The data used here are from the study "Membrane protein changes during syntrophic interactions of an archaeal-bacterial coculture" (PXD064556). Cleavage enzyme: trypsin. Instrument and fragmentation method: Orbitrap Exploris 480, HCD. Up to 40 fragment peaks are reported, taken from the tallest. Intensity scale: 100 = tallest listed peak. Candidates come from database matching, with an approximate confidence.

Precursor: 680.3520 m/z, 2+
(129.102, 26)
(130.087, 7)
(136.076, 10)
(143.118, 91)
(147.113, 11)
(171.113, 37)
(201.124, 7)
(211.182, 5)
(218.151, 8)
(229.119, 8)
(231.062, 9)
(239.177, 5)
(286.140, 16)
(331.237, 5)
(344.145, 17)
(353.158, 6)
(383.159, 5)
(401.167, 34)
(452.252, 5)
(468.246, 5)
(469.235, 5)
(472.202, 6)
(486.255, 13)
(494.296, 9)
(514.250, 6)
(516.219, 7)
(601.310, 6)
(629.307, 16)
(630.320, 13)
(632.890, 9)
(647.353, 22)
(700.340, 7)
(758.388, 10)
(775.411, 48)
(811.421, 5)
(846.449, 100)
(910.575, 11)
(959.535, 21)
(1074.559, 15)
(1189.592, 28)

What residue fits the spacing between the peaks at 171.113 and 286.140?
For a gap of 115.027, the match is aspartate (D), with residue mass 115.027.

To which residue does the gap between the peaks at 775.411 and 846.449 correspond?
Here the gap is 71.038, a match for alanine (A) with its residue mass of 71.037.

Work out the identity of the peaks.
147.113 -> y1 +K | 218.151 -> y2 +A | 331.237 -> y3 +L | 494.296 -> y4 +Y | 647.353 -> y5 +H(ox) | 775.411 -> y6 +Q | 846.449 -> y7 +A | 959.535 -> y8 +L | 1074.559 -> y9 +D | 1189.592 -> y10 +D | 171.113 -> b2 +GI | 286.140 -> b3 +D | 401.167 -> b4 +D | 514.250 -> b5 +L | 129.102 -> y1-18 | 130.087 -> y1-17 | 201.124 -> y2-17 | 630.320 -> y5-17 | 758.388 -> y6-17 | 383.159 -> b4-18 | 143.118 -> a2 | 486.255 -> a5 | 229.119 -> internal ID | 231.062 -> internal DD | 344.145 -> internal IDD | 353.158 -> internal AQH(ox) | 516.219 -> internal AQH(ox)Y | 136.076 -> imm(Y)

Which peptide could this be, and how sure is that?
{"GIDDLAQH(ox)YLAK": "90%"}